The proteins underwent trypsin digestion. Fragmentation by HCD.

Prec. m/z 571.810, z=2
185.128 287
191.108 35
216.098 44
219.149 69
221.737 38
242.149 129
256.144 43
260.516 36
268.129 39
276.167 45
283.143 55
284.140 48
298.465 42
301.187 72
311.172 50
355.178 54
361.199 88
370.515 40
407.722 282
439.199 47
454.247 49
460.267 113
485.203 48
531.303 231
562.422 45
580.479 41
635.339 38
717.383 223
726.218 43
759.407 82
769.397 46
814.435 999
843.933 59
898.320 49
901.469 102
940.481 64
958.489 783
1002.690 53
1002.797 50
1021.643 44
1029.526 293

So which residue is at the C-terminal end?
Arginine [R].

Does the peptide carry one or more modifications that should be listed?
The answer is no.

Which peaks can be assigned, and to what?
b2 185.128
internal AGS 216.098
b3 242.149
internal PW-CO 256.144
internal PW 284.140
b4-H2O 311.172
internal PWA 355.178
y2 361.199
y6²⁺ 407.722
internal PWAV 454.247
y3 460.267
y4 531.303
y5 717.383
y6 814.435
y7 901.469
y8-H2O 940.481
y8 958.489
y9 1029.526

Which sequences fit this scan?
LAGSPWAVWR
Assignment confidence: 0.99

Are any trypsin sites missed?
No site was missed.

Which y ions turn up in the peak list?
y2, y3, y4, y5, y6, y7, y8 and y9.

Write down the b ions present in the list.
b2 and b3.